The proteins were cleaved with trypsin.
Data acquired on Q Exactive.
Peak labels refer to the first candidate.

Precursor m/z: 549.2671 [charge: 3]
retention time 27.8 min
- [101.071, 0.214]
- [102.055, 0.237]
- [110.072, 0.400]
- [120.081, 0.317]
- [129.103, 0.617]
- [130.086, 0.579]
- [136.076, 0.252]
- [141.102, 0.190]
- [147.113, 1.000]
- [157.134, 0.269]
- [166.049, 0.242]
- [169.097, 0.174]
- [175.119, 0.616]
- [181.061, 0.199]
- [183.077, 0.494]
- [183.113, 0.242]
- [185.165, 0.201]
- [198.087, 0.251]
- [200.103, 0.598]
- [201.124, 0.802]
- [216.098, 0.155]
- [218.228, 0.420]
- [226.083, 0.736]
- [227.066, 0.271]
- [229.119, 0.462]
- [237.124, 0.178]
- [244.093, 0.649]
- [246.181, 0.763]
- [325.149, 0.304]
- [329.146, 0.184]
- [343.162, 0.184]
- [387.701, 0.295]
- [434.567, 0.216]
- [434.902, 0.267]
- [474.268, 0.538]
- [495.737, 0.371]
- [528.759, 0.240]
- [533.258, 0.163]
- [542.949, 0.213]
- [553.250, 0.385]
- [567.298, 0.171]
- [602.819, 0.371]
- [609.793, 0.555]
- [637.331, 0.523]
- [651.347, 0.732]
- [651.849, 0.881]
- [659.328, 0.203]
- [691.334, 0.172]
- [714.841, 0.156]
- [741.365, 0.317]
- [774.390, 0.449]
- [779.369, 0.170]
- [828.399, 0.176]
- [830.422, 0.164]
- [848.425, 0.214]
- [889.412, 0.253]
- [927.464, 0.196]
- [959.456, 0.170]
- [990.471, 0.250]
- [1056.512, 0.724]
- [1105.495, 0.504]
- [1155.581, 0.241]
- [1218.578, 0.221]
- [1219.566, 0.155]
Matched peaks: 175.119 y1, 200.103 b2, 609.793 y10^2+, 474.268 y4, 637.331 y5, 1105.495 y9, 183.077 b2-NH3, 774.390 y6, 110.072 immonium H, 553.250 y9^2+, 495.737 y8^2+, 387.701 y6^2+, 889.412 y7, 136.076 immonium Y, 990.471 y8, 102.055 immonium E, 1218.578 y10, 101.071 immonium Q, 659.328 y11^2+, 329.146 b3, 779.369 y13-NH3^2+, 714.841 y12-H2O^2+
Likeliest peptide: AQEVLDTDHYGLER, probability 0.99
Modifications: none | Chemical formula: C70H108N20O26 | Precursor error: +3.1 ppm | Intensity explained: 34% | Backbone bonds with an ion: 10 of 13 | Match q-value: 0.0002 | Observed mass: 1644.779 Da